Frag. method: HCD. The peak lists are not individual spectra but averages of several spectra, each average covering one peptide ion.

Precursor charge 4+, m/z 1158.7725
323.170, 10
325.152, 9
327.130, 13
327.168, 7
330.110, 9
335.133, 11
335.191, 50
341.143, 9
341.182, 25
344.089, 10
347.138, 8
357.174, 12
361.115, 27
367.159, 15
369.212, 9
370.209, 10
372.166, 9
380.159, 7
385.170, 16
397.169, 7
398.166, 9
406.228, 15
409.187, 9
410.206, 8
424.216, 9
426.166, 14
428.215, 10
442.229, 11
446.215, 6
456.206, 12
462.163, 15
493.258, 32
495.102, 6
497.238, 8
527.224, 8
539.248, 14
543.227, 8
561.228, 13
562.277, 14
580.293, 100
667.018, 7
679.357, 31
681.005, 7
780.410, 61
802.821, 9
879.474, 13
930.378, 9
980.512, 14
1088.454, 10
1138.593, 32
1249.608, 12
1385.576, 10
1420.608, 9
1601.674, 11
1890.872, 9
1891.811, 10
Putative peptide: VTNMDPADTATYYC(cam)ARDMIFNFYFDVWGQ(deam)GTTVTVSSASTK
Probability correct: 0.45
Competing matches: VTNMDPADTATYYC(cam)ARDMIFN(deam)FYFDVWGQGTTVTVSSASTK (0.40); something else (0.15)
Positional isomers that this scan does not fully resolve.
Identified fragments (best match):
323.170, 10 [n/a]
325.152, 9 [n/a]
327.130, 13 [internal-YY]
327.168, 7 [n/a]
330.110, 9 [n/a]
335.133, 11 [n/a]
335.191, 50 [y3]
341.143, 9 [n/a]
341.182, 25 [n/a]
344.089, 10 [n/a]
347.138, 8 [internal-TNM]
357.174, 12 [n/a]
361.115, 27 [internal-NMD]
367.159, 15 [n/a]
369.212, 9 [n/a]
370.209, 10 [n/a]
372.166, 9 [n/a]
380.159, 7 [n/a]
385.170, 16 [internal-PADT]
397.169, 7 [n/a]
398.166, 9 [n/a]
406.228, 15 [y4]
409.187, 9 [internal-FNF]
410.206, 8 [n/a]
424.216, 9 [n/a]
426.166, 14 [internal-YFD]
428.215, 10 [n/a]
442.229, 11 [n/a]
446.215, 6 [n/a]
456.206, 12 [internal-PADTA]
462.163, 15 [internal-TNMD]
493.258, 32 [y5]
495.102, 6 [n/a]
497.238, 8 [n/a]
527.224, 8 [n/a]
539.248, 14 [n/a]
543.227, 8 [b5-H2O]
561.228, 13 [b5]
562.277, 14 [y6-H2O]
580.293, 100 [y6]
667.018, 7 [n/a]
679.357, 31 [y7]
681.005, 7 [n/a]
780.410, 61 [y8]
802.821, 9 [n/a]
879.474, 13 [y9]
930.378, 9 [n/a]
980.512, 14 [y10]
1088.454, 10 [n/a]
1138.593, 32 [y12]
1249.608, 12 [y13-H2O]
1385.576, 10 [n/a]
1420.608, 9 [n/a]
1601.674, 11 [n/a]
1890.872, 9 [n/a]
1891.811, 10 [n/a]